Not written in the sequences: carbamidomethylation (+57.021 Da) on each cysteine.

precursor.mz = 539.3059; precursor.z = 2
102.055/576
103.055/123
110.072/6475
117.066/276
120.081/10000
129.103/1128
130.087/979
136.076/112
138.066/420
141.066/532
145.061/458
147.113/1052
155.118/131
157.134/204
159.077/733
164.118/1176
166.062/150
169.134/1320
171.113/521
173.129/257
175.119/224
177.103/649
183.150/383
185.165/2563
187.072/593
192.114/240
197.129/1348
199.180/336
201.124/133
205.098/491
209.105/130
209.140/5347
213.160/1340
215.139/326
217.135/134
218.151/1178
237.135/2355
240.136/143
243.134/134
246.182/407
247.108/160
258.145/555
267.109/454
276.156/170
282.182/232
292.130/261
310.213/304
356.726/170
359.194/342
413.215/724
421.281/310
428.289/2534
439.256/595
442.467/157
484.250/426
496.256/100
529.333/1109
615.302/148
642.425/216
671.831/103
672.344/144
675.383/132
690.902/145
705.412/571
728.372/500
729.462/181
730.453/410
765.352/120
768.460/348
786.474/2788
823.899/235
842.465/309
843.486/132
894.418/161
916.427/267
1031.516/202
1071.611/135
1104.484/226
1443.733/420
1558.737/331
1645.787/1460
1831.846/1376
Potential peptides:
1. SGFGSITPIAK - very likely
Chemical formula: C49H80N12O15 | Mass error: +9.9 ppm | Matched intensity: 37% | Backbone bonds with an ion: 8 of 10 | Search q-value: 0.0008 | Protein: PTS fructose transporter subunit IIC (fruA, A0A0B7GV04) | Measured neutral mass: 1076.597 Da
Fragment annotation:
ion	m/z
y1	147.113
y2	218.151
y4	428.289
y5	529.333
y6	642.425
y7	729.462
y8	786.474
b2	145.061
b3	292.130
y1-H2O	129.103
y1-NH3	130.087
y2-NH3	201.124
y8-H2O	768.460
a2	117.066
int GSI-H2O	240.136
int GSI	258.145
int PIA	282.182
int GSIT	359.194
F immonium	120.081
Probable second peptide in the scan: VLIGESDTLERSEPFAHEK (4+, m/z 540.03): b2 213.160, y2 276.156, y3 413.215, y4 484.250, y6 728.372, y12 1443.733, y14 1645.787, y16 1831.846

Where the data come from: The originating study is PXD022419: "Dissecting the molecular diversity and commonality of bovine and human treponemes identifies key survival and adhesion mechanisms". Sample conditions: material: cell pellet. Digestion protease: trypsin. The instrument used was Q Exactive.